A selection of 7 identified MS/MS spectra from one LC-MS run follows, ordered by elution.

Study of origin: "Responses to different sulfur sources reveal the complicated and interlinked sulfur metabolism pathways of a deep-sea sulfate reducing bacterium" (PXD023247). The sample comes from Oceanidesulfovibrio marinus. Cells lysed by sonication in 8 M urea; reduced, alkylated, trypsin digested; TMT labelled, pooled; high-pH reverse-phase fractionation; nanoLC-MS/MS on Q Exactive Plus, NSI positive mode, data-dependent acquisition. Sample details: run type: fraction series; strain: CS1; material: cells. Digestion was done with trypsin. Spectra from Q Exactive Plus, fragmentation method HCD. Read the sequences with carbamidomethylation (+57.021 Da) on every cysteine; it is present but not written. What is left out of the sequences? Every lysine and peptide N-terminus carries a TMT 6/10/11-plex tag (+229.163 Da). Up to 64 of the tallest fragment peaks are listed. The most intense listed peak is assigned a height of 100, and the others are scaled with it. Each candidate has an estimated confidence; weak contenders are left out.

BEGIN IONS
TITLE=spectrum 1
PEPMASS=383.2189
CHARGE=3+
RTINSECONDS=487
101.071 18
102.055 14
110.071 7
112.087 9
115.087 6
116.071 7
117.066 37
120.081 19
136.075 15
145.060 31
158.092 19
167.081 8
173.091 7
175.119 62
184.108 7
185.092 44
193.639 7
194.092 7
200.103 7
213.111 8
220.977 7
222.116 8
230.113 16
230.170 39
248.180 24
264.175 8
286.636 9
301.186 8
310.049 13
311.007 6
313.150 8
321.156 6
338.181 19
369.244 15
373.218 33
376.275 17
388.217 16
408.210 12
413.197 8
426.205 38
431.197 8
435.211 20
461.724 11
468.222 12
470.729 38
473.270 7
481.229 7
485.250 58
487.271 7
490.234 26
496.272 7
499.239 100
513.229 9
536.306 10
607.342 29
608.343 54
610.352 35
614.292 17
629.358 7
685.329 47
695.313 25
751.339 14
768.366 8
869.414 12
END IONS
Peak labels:
m/z 102.06: Imm-E
m/z 112.09: Imm-R-NH3
m/z 136.08: Imm-Y
m/z 158.09: y1-NH3
m/z 175.12: y1
m/z 193.64: b1++
m/z 230.17: whole tag
m/z 373.22: y3
m/z 388.22: b4++
m/z 487.27: b6++
m/z 629.36: b3-NH3
Potential peptides: {"RPYEPTR": 0.90}
Calculated mass: 1146.6348 Da | Matched intensity: 19% | Order not fixed by the main ion series: P2-E4, P5-T6

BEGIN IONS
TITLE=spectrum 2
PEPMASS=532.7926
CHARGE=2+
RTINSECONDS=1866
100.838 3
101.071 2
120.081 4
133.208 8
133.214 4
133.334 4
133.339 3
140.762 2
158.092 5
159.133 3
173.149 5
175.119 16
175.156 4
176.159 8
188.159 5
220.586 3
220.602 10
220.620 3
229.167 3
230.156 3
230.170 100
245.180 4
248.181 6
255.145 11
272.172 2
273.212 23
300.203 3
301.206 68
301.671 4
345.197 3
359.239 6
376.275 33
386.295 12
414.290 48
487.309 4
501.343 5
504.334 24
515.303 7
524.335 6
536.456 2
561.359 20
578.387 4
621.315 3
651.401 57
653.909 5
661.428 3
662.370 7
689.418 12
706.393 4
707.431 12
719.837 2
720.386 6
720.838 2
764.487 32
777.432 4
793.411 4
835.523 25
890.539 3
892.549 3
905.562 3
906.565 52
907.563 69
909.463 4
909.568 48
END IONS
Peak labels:
m/z 120.08: Imm-F
m/z 158.09: y1-NH3
m/z 175.12: y1
m/z 230.17: whole tag
m/z 255.15: y2-NH3
m/z 272.17: y2
m/z 345.20: b1
m/z 487.31: a3
m/z 515.30: b3
m/z 621.32: y5
m/z 662.37: b4
m/z 720.39: y6
m/z 793.41: b5
Potential peptides: {"DVAFMPR": 0.90}
Calculated mass: 1063.5687 Da | Matched intensity: 20% | Order not fixed by the main ion series: none

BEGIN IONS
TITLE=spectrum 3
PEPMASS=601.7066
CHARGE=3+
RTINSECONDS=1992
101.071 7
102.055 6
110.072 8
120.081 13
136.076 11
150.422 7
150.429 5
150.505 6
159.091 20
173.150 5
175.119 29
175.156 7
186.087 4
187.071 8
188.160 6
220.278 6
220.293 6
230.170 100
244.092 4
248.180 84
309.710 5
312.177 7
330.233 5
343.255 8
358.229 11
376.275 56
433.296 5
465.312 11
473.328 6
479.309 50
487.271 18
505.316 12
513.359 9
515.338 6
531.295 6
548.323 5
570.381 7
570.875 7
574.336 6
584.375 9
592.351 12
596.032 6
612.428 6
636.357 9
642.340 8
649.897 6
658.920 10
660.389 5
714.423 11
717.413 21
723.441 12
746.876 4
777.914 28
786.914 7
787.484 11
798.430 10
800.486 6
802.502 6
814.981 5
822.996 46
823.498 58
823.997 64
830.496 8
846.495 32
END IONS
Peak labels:
m/z 101.07: Imm-Q
m/z 102.06: Imm-E
m/z 230.17: whole tag
m/z 330.23: a1
m/z 358.23: b1
m/z 376.28: y1
m/z 479.31: b4++
m/z 487.27: b2
m/z 505.32: y2
m/z 584.38: b6++
m/z 596.03: p-NH3+++
m/z 636.36: y3
m/z 649.90: b7++
m/z 658.92: y7++
m/z 714.42: b8++
m/z 723.44: y8++
m/z 846.50: y5
Potential peptides: {"QELKPLMEK": 0.99}
Calculated mass: 1802.0944 Da | Matched intensity: 37% | Order not fixed by the main ion series: L3-K4, P5-L6

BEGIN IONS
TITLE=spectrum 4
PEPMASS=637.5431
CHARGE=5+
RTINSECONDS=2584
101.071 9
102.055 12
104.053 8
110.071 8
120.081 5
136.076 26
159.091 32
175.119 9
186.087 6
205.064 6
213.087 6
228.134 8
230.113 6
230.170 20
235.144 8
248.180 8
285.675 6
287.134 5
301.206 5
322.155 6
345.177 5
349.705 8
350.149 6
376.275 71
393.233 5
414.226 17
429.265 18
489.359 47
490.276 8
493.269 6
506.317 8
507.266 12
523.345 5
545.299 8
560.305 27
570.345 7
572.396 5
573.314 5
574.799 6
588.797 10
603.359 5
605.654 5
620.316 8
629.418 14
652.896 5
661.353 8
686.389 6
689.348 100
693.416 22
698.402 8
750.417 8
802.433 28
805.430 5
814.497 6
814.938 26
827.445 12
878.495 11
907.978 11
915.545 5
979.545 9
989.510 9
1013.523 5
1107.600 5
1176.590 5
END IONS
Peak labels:
m/z 101.07: Imm-Q
m/z 102.06: Imm-E
m/z 104.05: Imm-M
m/z 136.08: Imm-Y
m/z 159.09: Imm-W
m/z 186.09: internal GQ
m/z 205.06: internal GM[Oxidation]
m/z 213.09: internal PD
m/z 228.13: internal VQ
m/z 230.11: internal QT
m/z 230.17: whole tag
m/z 287.13: internal QTG
m/z 301.21: b1
m/z 322.16: internal WY-CO
m/z 350.15: internal WY
m/z 376.28: y1
m/z 429.27: b3
m/z 489.36: y2
m/z 490.28: y7++
m/z 545.30: y8-H2O++
m/z 560.31: b4
m/z 570.35: internal PDK
m/z 572.40: y3-CH4SO
m/z 629.42: y4-CH4SO
m/z 661.35: a5
m/z 686.39: b9++
m/z 689.35: b5
m/z 693.42: y4
m/z 698.40: internal PDKQ
m/z 750.42: b10++
m/z 802.43: b6
m/z 814.50: y6-CH4SO
m/z 814.94: b11++
m/z 827.45: internal PDKQE
m/z 878.50: y6
m/z 907.98: b12++
m/z 915.55: y7-CH4SO
m/z 979.55: y7
m/z 989.51: b13++
m/z 1013.52: internal PDKQEW
m/z 1107.60: y8
Potential peptides: {"AAGMELPDKQEWYVQTGQGM[Oxidation]LK": 0.99}
Calculated mass: 3182.6713 Da | Matched intensity: 80% | Species: Oceanidesulfovibrio marinus | Order not fixed by the main ion series: A2-G3, P7-K9, G17-Q18, G19-M20

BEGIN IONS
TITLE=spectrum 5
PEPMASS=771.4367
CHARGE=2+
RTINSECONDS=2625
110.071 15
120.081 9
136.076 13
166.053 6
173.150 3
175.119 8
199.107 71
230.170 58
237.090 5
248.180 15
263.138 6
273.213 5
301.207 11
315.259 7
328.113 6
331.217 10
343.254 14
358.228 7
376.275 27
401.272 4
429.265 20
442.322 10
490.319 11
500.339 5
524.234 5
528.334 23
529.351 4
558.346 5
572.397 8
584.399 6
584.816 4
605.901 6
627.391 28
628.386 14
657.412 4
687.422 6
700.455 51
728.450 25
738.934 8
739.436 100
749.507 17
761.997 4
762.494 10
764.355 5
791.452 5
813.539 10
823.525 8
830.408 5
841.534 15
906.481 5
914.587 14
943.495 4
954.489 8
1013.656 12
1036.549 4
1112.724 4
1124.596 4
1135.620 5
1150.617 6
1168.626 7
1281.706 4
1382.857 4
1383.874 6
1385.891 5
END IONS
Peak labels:
m/z 120.08: Imm-F
m/z 230.17: whole tag
m/z 315.26: a1
m/z 343.25: b1
m/z 376.28: y1
m/z 442.32: b2
m/z 529.35: b3
m/z 572.40: y3-CH4SO
m/z 687.42: y4-CH4SO
m/z 739.44: p-CH4SO++
m/z 791.45: b5
m/z 906.48: b6
m/z 1036.55: y7-CH4SO
m/z 1135.62: y8-CH4SO
Potential peptides: {"IVSFDDM[Oxidation]LK": 0.90}
Calculated mass: 1540.8577 Da | Matched intensity: 32% | Species: Oceanidesulfovibrio marinus | Order not fixed by the main ion series: F4-D5, M7-L8
Further peaks fit a co-eluting peptide: AGAVVTLPLNK, 2+, precursor 771.00. Ions: b2 358.23, b3 429.27, y2 490.32, b4 528.33, y4 700.46, b6 728.45, y5 813.54, b7 841.53, y6 914.59, y7 1013.66, y8 1112.72

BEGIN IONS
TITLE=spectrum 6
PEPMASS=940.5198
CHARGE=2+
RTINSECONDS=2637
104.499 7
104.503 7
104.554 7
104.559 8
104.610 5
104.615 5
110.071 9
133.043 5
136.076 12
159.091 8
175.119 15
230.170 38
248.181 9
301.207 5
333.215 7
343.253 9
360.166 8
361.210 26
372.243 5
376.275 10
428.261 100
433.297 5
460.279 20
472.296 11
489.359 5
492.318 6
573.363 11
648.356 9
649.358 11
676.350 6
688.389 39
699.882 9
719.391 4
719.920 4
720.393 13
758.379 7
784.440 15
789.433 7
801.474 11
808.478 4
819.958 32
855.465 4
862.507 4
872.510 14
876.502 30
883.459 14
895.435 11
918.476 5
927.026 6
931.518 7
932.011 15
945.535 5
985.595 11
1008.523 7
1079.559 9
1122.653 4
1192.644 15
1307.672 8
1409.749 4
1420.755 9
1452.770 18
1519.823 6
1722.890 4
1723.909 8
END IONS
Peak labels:
m/z 110.07: Imm-H
m/z 175.12: y1
m/z 230.17: whole tag
m/z 333.22: a1
m/z 361.21: b1
m/z 428.26: y4
m/z 460.28: b2
m/z 573.36: b3
m/z 688.39: b4
m/z 758.38: y7
m/z 801.47: b5
m/z 872.51: b6
m/z 895.44: y8
m/z 931.52: p-H2O++
m/z 932.01: p-NH3++
m/z 985.60: b7
m/z 1008.52: y9
m/z 1079.56: y10
m/z 1122.65: b8
m/z 1192.64: y11
m/z 1307.67: y12
m/z 1420.76: y13
m/z 1452.77: b11
m/z 1519.82: y14
Potential peptides: {"MVLDIALHSQDGPVR": 0.99}
Calculated mass: 1879.0189 Da | Matched intensity: 55% | Species: Oceanidesulfovibrio marinus | Order not fixed by the main ion series: S9-D11, G12-V14

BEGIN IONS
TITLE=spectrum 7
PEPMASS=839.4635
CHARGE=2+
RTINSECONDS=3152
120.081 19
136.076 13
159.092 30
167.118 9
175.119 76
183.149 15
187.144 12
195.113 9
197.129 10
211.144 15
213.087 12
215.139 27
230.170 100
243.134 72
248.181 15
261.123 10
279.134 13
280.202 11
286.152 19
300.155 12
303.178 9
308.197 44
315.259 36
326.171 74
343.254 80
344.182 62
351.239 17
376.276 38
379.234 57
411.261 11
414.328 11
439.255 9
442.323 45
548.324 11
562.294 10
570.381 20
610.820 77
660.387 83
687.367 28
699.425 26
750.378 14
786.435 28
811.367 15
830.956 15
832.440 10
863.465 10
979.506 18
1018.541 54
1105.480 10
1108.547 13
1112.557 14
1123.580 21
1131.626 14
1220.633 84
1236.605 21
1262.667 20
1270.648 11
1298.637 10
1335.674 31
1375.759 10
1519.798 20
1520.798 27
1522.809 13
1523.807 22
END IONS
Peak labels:
m/z 120.08: Imm-F
m/z 175.12: y1
m/z 230.17: whole tag
m/z 286.15: y2-NH3
m/z 303.18: y2
m/z 315.26: a1
m/z 343.25: b1
m/z 414.33: a2
m/z 442.32: b2
m/z 570.38: b3
m/z 660.39: y5
m/z 699.43: b4
m/z 830.96: p-NH3++
m/z 832.44: y7
m/z 979.51: y8
m/z 1018.54: b7
m/z 1108.55: y9
m/z 1131.63: b8
m/z 1236.61: y10
m/z 1262.67: b9
m/z 1335.67: y11
m/z 1375.76: b10
Potential peptides: {"LVQEFGDLMIQR": 0.99}
Calculated mass: 1676.9123 Da | Matched intensity: 42% | Order not fixed by the main ion series: G6-D7